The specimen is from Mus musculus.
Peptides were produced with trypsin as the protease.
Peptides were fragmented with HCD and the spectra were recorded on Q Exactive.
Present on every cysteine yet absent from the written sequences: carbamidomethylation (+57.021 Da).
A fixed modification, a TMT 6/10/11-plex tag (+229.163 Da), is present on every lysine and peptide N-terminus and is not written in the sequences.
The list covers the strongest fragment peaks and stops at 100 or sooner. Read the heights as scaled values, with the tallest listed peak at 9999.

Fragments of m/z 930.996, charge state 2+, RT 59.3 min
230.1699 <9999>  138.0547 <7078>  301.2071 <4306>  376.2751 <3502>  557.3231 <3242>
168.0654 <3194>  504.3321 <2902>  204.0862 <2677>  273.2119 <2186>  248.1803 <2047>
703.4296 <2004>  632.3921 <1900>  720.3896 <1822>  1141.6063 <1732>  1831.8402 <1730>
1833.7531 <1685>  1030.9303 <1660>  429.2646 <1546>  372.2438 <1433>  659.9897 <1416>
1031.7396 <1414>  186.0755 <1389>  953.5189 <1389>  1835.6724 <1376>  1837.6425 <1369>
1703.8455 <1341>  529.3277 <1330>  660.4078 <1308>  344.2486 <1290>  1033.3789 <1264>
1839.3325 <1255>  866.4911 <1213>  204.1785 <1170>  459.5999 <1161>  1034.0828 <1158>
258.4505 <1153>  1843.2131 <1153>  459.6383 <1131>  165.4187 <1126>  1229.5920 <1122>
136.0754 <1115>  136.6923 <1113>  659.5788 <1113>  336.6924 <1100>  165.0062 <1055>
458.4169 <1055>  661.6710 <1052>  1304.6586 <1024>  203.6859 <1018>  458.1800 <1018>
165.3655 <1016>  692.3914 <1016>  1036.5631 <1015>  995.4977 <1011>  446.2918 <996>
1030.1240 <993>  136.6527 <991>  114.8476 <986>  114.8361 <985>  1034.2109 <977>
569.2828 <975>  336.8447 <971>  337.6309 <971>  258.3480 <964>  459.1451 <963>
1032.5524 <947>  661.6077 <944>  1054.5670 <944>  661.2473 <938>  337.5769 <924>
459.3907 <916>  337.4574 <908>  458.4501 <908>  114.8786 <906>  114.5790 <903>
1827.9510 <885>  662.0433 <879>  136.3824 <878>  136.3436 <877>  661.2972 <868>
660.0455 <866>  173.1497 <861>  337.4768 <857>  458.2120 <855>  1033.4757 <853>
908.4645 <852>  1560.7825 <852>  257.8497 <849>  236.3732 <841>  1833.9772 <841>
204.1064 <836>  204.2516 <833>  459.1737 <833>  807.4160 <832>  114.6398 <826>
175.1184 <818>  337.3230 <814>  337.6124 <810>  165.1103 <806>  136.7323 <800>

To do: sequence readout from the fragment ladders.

Precursor (2+) at m/z 930.996: neutral mass 1859.977 Da.

The y-ion series, read from the C-terminus, with a start of 19.018 (water plus a proton):
y1 376.2751: +357.2573 = K(+229.16)
y2 504.3321: +128.0570 = Q
y3 632.3921: +128.0600 = Q
y4 703.4296: +71.0375 = A
y5 866.4911: +163.0615 = Y
y6 953.5189: +87.0278 = S
y7 1054.5670: +101.0481 = T
y8 1141.6063: +87.0393 = S
y9 1304.6586: +163.0523 = Y
y(n) 1560.7825: +256.1239 = a gap consistent with Q + Q
Last y ion to whole peptide (MH+): 300.20 = A with the terminal +229.16

The b series goes from the N-terminus, and its starting value is a proton (1.007):
b1 301.2071: +300.1998 = A with the terminal +229.16
b2 372.2438: +71.0367 = A
b3 429.2646: +57.0208 = G
b4 557.3231: +128.0585 = Q
b5 720.3896: +163.0665 = Y
b6 807.4160: +87.0264 = S
b7 908.4645: +101.0485 = T
b8 995.4977: +87.0332 = S
b10 1229.5920: +234.0943 = possibly A + Y, or F + S, or H + P (order not shown)
Step from the final b ion to the whole peptide (MH+ - H2O): 613.38 = unidentified residues

The peptide matched here is AAGQYSTSYAQQK; its mass is calculated as 1859.978 Da.

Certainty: confident, 99%
Identified fragments: intact tag = 230.1699, b1 = 301.2071, y1 = 376.2751, b4 = 557.3231, y2 = 504.3321, a1 = 273.2119, y4 = 703.4296, y3 = 632.3921, b5 = 720.3896, y8 = 1141.6063, b3 = 429.2646, b2 = 372.2438, y6 = 953.5189, a4 = 529.3277, a2 = 344.2486, y5 = 866.4911, b10 = 1229.5920, imm(Y) = 136.0754, y9 = 1304.6586, a5 = 692.3914, y7-H2O = 1036.5631, b8 = 995.4977, y7 = 1054.5670, b7 = 908.4645, y12 = 1560.7825, b6 = 807.4160